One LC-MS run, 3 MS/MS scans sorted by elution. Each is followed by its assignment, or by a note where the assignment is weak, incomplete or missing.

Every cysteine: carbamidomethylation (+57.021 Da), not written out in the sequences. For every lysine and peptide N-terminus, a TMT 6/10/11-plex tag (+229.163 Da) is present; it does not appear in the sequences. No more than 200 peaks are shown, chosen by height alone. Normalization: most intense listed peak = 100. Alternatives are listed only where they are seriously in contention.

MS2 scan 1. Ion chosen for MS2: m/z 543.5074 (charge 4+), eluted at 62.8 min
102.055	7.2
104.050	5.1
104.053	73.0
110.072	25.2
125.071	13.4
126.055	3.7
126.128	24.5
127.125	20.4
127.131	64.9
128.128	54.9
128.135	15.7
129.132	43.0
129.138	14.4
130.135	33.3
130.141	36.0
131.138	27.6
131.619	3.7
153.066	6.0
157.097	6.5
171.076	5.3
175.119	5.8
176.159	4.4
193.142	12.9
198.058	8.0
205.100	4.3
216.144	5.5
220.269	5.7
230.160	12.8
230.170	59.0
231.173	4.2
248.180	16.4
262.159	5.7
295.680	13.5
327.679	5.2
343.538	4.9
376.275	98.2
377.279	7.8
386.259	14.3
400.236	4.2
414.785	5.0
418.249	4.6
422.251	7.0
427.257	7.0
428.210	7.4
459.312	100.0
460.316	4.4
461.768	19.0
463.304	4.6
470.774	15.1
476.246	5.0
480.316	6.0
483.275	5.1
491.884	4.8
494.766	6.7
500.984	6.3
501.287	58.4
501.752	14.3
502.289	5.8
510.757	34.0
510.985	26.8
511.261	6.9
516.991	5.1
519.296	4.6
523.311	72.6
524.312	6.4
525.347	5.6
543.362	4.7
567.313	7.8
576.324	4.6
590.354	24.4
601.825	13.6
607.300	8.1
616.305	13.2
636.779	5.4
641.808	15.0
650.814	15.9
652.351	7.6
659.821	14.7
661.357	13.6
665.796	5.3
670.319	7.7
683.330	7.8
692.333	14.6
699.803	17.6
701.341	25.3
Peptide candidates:
  TST[Phospho]PVRS[Phospho]PGGSTMM[Oxidation]K [80%]
  TST[Phospho]PVRSPGGS[Phospho]TMM[Oxidation]K [10%]
Too few site-determining ions to place the modification firmly.
Peak assignments, assuming the first: 459.312 is y_2-CH4SO; 376.275 is y_1; 104.053 is M immonium; 523.311 is y_2; 127.131 is reporter ion; 230.170 is cleaved tag; 501.287 is b_3-H3PO4; 128.128 is reporter ion; 129.132 is reporter ion; 130.141 is reporter ion; 510.757 is b_7-H3PO4(2+); 130.135 is reporter ion; 131.138 is reporter ion; 126.128 is reporter ion; 590.354 is y_3-CH4SO; 127.125 is reporter ion; 699.803 is b_11-H2O(2+); 128.135 is reporter ion; 659.821 is b_11-H3PO4(2+); 129.138 is reporter ion; 295.680 is y_3-CH4SO(2+); 616.305 is b_10-H3PO4(2+); 230.160 is y_2-CH4SO(2+); 377.279 is y_1 iso1; 427.257 is b_6-H3PO4(2+); 511.261 is b_7-H3PO4(2+) iso1; 524.312 is y_2 iso1; 502.289 is b_3-H3PO4 iso1; 262.159 is y_2(2+); 636.779 is b_9(2+); 327.679 is y_3(2+); 476.246 is b_6(2+); 418.249 is b_2; 460.316 is y_2-CH4SO iso1; 400.236 is b_2-H2O; 231.173 is cleaved tag iso1

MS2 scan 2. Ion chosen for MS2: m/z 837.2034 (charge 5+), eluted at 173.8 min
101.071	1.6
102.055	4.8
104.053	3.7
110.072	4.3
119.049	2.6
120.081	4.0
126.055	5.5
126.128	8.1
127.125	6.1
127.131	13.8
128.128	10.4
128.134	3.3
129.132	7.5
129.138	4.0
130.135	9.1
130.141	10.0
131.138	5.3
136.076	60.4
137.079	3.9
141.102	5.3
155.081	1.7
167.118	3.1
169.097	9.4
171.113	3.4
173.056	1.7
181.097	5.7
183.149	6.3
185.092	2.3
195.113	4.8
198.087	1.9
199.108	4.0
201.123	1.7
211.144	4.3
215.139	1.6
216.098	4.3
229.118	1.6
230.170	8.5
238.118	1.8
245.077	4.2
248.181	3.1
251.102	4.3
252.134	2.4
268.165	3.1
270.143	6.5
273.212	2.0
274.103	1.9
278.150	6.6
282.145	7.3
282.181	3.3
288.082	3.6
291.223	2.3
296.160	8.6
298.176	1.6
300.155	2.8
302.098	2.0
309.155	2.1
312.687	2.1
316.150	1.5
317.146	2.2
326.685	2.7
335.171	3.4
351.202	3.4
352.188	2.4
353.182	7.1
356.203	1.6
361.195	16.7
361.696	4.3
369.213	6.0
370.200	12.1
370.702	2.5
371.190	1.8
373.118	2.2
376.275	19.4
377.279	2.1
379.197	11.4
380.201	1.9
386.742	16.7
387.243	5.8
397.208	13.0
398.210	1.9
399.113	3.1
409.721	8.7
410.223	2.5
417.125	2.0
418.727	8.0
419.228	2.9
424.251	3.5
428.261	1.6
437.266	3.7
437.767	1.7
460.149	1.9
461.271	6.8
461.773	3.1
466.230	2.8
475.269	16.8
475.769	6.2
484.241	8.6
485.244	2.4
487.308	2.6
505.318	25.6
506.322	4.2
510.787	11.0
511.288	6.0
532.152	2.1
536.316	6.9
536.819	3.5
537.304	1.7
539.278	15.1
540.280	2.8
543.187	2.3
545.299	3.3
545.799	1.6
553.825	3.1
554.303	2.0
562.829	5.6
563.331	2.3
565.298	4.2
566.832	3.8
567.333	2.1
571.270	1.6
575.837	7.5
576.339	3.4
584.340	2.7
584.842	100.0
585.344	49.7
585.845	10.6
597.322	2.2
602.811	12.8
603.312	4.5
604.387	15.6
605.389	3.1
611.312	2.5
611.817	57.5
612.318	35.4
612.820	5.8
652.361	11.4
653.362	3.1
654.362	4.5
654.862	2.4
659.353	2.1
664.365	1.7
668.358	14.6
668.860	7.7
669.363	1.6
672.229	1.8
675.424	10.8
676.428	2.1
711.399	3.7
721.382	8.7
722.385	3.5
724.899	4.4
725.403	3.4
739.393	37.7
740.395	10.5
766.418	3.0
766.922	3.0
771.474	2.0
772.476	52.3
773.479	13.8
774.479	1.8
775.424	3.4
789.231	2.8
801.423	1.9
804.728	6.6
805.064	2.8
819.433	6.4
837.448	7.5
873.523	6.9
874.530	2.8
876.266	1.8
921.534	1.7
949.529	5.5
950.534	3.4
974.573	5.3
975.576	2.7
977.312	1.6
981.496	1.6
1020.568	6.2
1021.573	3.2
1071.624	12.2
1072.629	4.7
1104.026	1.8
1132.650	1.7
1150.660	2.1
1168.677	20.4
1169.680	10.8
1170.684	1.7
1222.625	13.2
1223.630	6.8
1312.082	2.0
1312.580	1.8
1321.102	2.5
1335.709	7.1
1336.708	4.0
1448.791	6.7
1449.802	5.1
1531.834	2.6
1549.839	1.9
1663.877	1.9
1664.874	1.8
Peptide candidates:
  GHDLSPLASDILTNTSGSMDEGDDY[Phospho]LPPTTPAVEK [30%]
  GHDLSPLASDILTNTSGS[Phospho]MDEGDDYLPPTTPAVEK [25%]
  GHDLSPLASDILTNTS[Phospho]GSMDEGDDYLPPTTPAVEK [20%]
  GHDLSPLASDILTNT[Phospho]SGSMDEGDDYLPPTTPAVEK [15%]
Too few site-determining ions to place the modification firmly.
Peak assignments, assuming the first: 584.842 is y_9(2+); 136.076 is Y immonium; 611.817 is b_10(2+); 772.476 is y_5; 585.344 is y_9(2+) iso1; 739.393 is b_5; 612.318 is b_10(2+) iso1; 505.318 is y_2; 1168.677 is y_9; 376.275 is y_1; 475.269 is b_7(2+); 386.742 is y_5(2+); 361.195 is b_5-H2O(2+); 604.387 is y_3; 539.278 is b_3; 668.358 is b_11(2+); 127.131 is reporter ion; 773.479 is y_5 iso1; 1222.625 is b_10; 397.208 is PPTT internal; 602.811 is b_10-H2O(2+); 1071.624 is y_8; 370.200 is b_5(2+); 652.361 is b_4; 510.787 is b_8(2+); 1169.680 is y_9 iso1; 675.424 is y_4; 585.845 is y_9(2+) iso2; 740.395 is b_5 iso1; 128.128 is reporter ion; 130.141 is reporter ion; 169.097 is PA internal; 130.135 is reporter ion; 721.382 is b_5-H2O; 409.721 is b_6-H2O(2+); 296.160 is PPT internal; 484.241 is PLASD internal; 230.170 is cleaved tag; 126.128 is reporter ion; 418.727 is b_6(2+); 668.860 is b_11(2+) iso1; 575.837 is y_9-H2O(2+); 129.132 is reporter ion; 282.145 is PTT-H2O internal; 1335.709 is b_11; 536.316 is y_8(2+); 873.523 is y_6; 1223.630 is b_10 iso1; 1448.791 is b_12; 278.150 is PPT-H2O internal; 270.143 is b_3(2+); 183.149 is PL-CO internal; 475.769 is b_7(2+) iso1; 1020.568 is b_8; 127.125 is reporter ion; 511.288 is b_8(2+) iso1; 369.213 is SPLA internal; 387.243 is y_5(2+) iso1; 612.820 is b_10(2+) iso2; 181.097 is PT-H2O internal; 949.529 is b_7; 141.102 is PA-CO internal; 974.573 is y_7; 131.138 is reporter ion; 1449.802 is b_12 iso1; 195.113 is PP internal; 102.055 is E immonium; 1072.629 is y_8 iso1; 603.312 is b_10-H2O(2+) iso1; 724.899 is b_12(2+); 211.144 is PL internal; 110.072 is H immonium; 216.098 is TN internal; 361.696 is b_5-H2O(2+) iso1; 245.077 is DE internal; 506.322 is y_2 iso1; 565.298 is PPTTPA internal; 1336.708 is b_11 iso1; 199.108 is PT internal; 129.138 is reporter ion; 137.079 is Y immonium iso1; 437.266 is y_6(2+); 711.399 is a_5; 104.053 is M immonium; 288.082 is GDD internal; 536.819 is y_8(2+) iso1; 424.251 is b_2; 722.385 is b_5-H2O iso1; 950.534 is b_7 iso1; 725.403 is b_12(2+) iso1; 576.339 is y_9-H2O(2+) iso1; 775.424 is b_13(2+); 171.113 is AV internal; 128.134 is reporter ion; 545.299 is b_9-H2O(2+); 282.181 is PLA internal; 1021.573 is b_8 iso1; 167.118 is PP-CO internal; 653.362 is b_4 iso1; 268.165 is PAV internal; 605.389 is y_3 iso1; 766.922 is b_13-H2O(2+) iso1; 766.418 is b_13-H2O(2+); 419.228 is b_6(2+) iso1; 540.280 is b_3 iso1; 874.530 is y_6 iso1; 300.155 is PTT internal; 975.576 is y_7 iso1; 326.685 is b_4(2+); 1531.834 is b_13-H2O; 487.308 is y_2-H2O; 1321.102 is b_24-NH3(2+); 370.702 is b_5(2+) iso1; 410.223 is b_6-H2O(2+) iso1; 485.244 is PLASD internal iso1; 185.092 is SP internal; 597.322 is PLASDI internal; 317.146 is TNT internal; 1150.660 is y_9-H2O; 676.428 is y_4 iso1; 377.279 is y_1 iso1; 659.353 is b_11-H2O(2+); 417.125 is DEGD internal; 302.098 is DEG internal; 554.303 is b_9(2+); 1549.839 is b_13; 1663.877 is b_14; 198.087 is TN-H2O internal; 274.103 is ASD internal; 398.210 is PPTT internal iso1; 371.190 is TTPA internal; 774.479 is y_5 iso2; 1664.874 is b_14 iso1; 1170.684 is y_9 iso2; 201.123 is LS internal; 173.056 is GD internal; 921.534 is a_7; 437.767 is y_6(2+) iso1; 669.363 is b_11(2+) iso2; 229.118 is DL internal; 428.261 is y_6-H2O(2+); 298.176 is LSP internal; 215.139 is LT internal; 545.799 is b_9-H2O(2+) iso1; 316.150 is DLS internal

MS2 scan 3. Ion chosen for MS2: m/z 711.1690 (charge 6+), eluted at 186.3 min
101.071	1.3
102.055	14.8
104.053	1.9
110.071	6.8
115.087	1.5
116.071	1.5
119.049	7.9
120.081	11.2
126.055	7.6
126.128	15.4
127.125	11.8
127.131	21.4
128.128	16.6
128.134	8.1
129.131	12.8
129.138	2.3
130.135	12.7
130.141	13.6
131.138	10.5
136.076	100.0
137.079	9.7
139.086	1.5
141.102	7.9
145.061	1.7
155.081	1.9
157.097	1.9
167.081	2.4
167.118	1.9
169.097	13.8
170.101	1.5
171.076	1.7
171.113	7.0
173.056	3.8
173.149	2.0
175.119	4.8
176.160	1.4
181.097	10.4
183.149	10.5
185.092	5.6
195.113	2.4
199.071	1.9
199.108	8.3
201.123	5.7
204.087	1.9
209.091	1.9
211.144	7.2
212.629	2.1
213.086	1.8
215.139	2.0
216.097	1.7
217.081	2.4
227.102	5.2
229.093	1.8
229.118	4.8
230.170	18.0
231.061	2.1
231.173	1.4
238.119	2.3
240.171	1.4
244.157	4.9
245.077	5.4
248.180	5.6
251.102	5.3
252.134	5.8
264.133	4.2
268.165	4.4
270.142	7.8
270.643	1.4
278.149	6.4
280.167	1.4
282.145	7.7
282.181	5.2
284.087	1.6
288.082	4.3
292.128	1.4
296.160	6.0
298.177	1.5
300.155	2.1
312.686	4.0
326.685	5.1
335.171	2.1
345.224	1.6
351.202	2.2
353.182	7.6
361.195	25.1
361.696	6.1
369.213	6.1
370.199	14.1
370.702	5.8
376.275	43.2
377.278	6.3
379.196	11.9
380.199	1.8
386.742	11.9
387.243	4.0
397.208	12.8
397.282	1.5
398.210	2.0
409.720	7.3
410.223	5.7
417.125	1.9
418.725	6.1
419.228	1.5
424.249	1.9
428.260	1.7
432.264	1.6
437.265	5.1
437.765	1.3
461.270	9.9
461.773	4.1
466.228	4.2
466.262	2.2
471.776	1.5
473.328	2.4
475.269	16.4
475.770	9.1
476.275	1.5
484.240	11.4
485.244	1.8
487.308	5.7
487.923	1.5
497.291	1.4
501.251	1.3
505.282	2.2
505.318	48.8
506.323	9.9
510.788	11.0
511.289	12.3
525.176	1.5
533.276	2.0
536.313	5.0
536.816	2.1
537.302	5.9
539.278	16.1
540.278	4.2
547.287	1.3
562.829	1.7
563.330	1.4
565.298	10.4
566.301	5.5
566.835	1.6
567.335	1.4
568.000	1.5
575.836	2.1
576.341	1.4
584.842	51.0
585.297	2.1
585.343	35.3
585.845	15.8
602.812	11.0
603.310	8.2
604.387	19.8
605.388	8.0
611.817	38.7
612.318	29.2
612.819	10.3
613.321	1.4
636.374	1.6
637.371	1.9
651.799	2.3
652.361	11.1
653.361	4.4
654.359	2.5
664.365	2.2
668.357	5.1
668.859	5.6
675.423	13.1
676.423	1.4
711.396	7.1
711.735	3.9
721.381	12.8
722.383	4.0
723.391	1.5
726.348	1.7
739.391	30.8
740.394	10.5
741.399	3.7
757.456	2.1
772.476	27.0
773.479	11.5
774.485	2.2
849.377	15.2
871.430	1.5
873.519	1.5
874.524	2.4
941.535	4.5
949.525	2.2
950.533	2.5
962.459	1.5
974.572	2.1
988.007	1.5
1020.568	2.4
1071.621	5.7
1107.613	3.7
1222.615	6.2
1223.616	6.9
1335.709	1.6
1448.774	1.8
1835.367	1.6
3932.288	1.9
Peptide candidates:
  GHDLSPLASDILTNTS[Phospho]GS[Phospho]MDEGDDYLPPTTPAVEK [20%]
  GHDLSPLASDILT[Phospho]NTS[Phospho]GSMDEGDDYLPPTTPAVEK [15%]
  GHDLSPLASDILT[Phospho]NTSGS[Phospho]MDEGDDYLPPTTPAVEK [15%]
  GHDLSPLASDILTNT[Phospho]SGS[Phospho]MDEGDDYLPPTTPAVEK [15%]
Too few site-determining ions to place the modification firmly.
Peak assignments, assuming the first: 136.076 is Y immonium; 584.842 is y_9(2+); 505.318 is y_2; 376.275 is y_1; 611.817 is b_10(2+); 585.343 is y_9(2+) iso1; 739.391 is b_5; 612.318 is b_10(2+) iso1; 772.476 is y_5; 361.195 is b_5-H2O(2+); 127.131 is reporter ion; 604.387 is y_3; 230.170 is cleaved tag; 128.128 is reporter ion; 475.269 is b_7(2+); 539.278 is b_3; 585.845 is y_9(2+) iso2; 126.128 is reporter ion; 102.055 is E immonium; 370.199 is b_5(2+); 169.097 is PA internal; 130.141 is reporter ion; 675.423 is y_4; 721.381 is b_5-H2O; 129.131 is reporter ion; 397.208 is PPTT internal; 130.135 is reporter ion; 511.289 is b_8(2+) iso1; 386.742 is y_5(2+); 127.125 is reporter ion; 773.479 is y_5 iso1; 484.240 is PLASD internal; 652.361 is b_4; 602.812 is b_10-H2O(2+); 510.788 is b_8(2+); 183.149 is PL-CO internal; 131.138 is reporter ion; 740.394 is b_5 iso1; 565.298 is PPTTPA internal; 181.097 is PT-H2O internal; 612.819 is b_10(2+) iso2; 506.323 is y_2 iso1; 137.079 is Y immonium iso1; 475.770 is b_7(2+) iso1; 199.108 is PT internal; 603.310 is b_10-H2O(2+) iso1; 128.134 is reporter ion; 605.388 is y_3 iso1; 141.102 is PA-CO internal; 270.142 is b_3(2+); 282.145 is PTT-H2O internal; 409.720 is b_6-H2O(2+); 211.144 is PL internal; 711.396 is a_5; 171.113 is AV internal; 1223.616 is b_10 iso1; 110.071 is H immonium; 278.149 is PPT-H2O internal; 377.278 is y_1 iso1; 1222.615 is b_10; 361.696 is b_5-H2O(2+) iso1; 418.725 is b_6(2+); 369.213 is SPLA internal; 296.160 is PPT internal; 370.702 is b_5(2+) iso1; 1071.621 is y_8; 410.223 is b_6-H2O(2+) iso1; 487.308 is y_2-H2O; 201.123 is LS internal; 668.859 is b_11(2+) iso1; 185.092 is SP internal; 566.301 is PPTTPA internal iso1; 245.077 is DE internal; 282.181 is PLA internal; 326.685 is b_4(2+); 437.265 is y_6(2+); 668.357 is b_11(2+); 536.313 is y_8(2+); 244.157 is y_2-H2O(2+); 229.118 is DL internal; 653.361 is b_4 iso1; 268.165 is PAV internal; 288.082 is GDD internal; 540.278 is b_3 iso1; 387.243 is y_5(2+) iso1; 722.383 is b_5-H2O iso1; 173.056 is GD internal; 741.399 is b_5 iso2; 950.533 is b_7 iso1; 1020.568 is b_8; 167.081 is SP-H2O internal; 217.081 is DE-CO internal; 195.113 is PP internal; 129.138 is reporter ion; 774.485 is y_5 iso2; 466.262 is b_7-H2O(2+); 949.525 is b_7; 575.836 is y_9-H2O(2+); 974.572 is y_7; 536.816 is y_8(2+) iso1; 300.155 is PTT internal; 212.629 is b_2(2+); 231.061 is DD internal; 215.139 is LT internal; 398.210 is PPTT internal iso1; 167.118 is PP-CO internal; 424.249 is b_2; 157.097 is SP-CO internal; 104.053 is M immonium; 417.125 is DEGD internal; 485.244 is PLASD internal iso1; 216.097 is TN internal; 428.260 is y_6-H2O(2+); 145.061 is GD-CO internal; 1335.709 is b_11; 723.391 is b_5-H2O iso2; 298.177 is LSP internal; 873.519 is y_6; 476.275 is b_7(2+) iso2; 419.228 is b_6(2+) iso1; 170.101 is PA internal iso1; 613.321 is b_10(2+) iso3; 270.643 is b_3(2+) iso1; 676.423 is y_4 iso1; 280.167 is LSP-H2O internal; 576.341 is y_9-H2O(2+) iso1; 231.173 is cleaved tag iso1; 437.765 is y_6(2+) iso1

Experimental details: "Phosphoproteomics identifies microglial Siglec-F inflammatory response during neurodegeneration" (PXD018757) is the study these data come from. Organism(s): Mus musculus. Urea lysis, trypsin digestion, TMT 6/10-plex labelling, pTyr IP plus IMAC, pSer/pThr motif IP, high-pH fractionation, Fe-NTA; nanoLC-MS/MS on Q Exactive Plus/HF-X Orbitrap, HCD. The sample: method: TMT labelled, phosphopeptide enrichment, LC-MS/MS. The proteins underwent trypsin digestion. Fragmentation | HCD.